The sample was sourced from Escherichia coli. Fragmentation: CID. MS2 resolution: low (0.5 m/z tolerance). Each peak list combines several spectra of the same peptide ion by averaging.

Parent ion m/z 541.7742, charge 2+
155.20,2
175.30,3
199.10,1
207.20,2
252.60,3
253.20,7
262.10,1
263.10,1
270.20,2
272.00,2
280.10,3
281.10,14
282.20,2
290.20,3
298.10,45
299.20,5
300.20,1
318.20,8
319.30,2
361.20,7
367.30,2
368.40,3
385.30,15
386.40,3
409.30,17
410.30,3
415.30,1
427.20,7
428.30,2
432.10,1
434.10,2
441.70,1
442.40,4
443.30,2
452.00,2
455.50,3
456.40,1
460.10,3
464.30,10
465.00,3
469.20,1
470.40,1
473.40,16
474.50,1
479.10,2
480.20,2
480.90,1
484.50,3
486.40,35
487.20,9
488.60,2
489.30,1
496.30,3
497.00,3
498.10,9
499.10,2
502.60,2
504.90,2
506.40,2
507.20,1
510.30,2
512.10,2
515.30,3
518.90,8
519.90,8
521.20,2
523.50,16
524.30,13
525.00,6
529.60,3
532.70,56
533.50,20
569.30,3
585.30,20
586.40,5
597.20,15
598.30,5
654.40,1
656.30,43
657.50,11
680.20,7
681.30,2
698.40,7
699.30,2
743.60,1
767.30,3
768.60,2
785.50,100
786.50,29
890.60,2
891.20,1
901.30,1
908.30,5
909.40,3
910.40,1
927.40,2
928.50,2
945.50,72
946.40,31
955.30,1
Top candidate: HC[Carbamidomethyl]EAVTPIR
Certainty: 0.99
Next best: none in contention
Modified residues: carbamidomethylation on C2 | Source protein: Enoyl-[acyl-carrier-protein] reductase [NADH] FabI (fabI, P0AEK4) | Organism: Escherichia coli | Order taken from the database: P7-R9
Assignments:
  280.10 b2-H2O
  281.10 b2-NH3
  298.10 b2
  367.30 y3-H2O
  385.30 y3
  386.40 y3 13C
  427.20 b3
  428.30 b3 13C
  464.30 y8-H2O²⁺
  473.40 y8²⁺
  486.40 y4
  487.20 y4 13C
  498.10 b4
  499.10 b4 13C
  532.70 parent-H2O²⁺
  569.30 a5
  585.30 y5
  586.40 y5 13C
  597.20 b5
  598.30 b5 13C
  656.30 y6
  680.20 b6-H2O
  681.30 b6-H2O 13C
  698.40 b6
  699.30 b6 13C
  785.50 y7
  786.50 y7 13C
  928.50 y8-NH3
  945.50 y8
  946.40 y8 13C